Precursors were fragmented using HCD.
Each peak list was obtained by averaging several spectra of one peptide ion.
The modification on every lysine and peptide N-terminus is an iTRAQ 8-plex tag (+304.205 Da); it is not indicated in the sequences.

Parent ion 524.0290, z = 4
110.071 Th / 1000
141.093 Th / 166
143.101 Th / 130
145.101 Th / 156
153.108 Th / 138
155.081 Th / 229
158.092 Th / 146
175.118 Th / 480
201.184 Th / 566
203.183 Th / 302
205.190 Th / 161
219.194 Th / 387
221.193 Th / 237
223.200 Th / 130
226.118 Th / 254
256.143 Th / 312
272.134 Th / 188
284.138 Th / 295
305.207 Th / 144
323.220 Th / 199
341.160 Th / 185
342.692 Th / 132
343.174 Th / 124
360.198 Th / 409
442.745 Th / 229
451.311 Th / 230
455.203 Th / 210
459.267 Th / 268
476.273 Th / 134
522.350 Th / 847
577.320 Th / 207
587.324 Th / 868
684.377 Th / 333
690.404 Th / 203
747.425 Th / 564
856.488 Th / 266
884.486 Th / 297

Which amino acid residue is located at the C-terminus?
Arginine, i.e. R.

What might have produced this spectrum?
GGGTLGHPWGNAPGAVANR - 99%

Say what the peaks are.
H immonium (110.071), internal-PG (155.081), y1-NH3 (158.092), y1 (175.118), internal-APG (226.118), internal-PW-CO (256.143), y2-NH3 (272.134), internal-PW (284.138), whole tag (305.207), internal-PWG (341.160), y7²⁺ (342.692), y3-NH3 (343.174), y3 (360.198), b7²⁺ (442.745), internal-PWGN (455.203), y4 (459.267), b3 (476.273), b4 (577.320), y6 (587.324), y7 (684.377), b5 (690.404), b6 (747.425), a7 (856.488), b7 (884.486)

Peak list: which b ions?
b3, b4, b5, b6 and b7.

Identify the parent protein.
Ribulose bisphosphate carboxylase large chain (rbcL, O03042), residues 403 to 421.

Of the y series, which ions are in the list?
y1, y3, y4, y6 and y7.

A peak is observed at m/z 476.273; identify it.
m/z 476.273 = b3; the first 3 residues (GGG), charge 1+.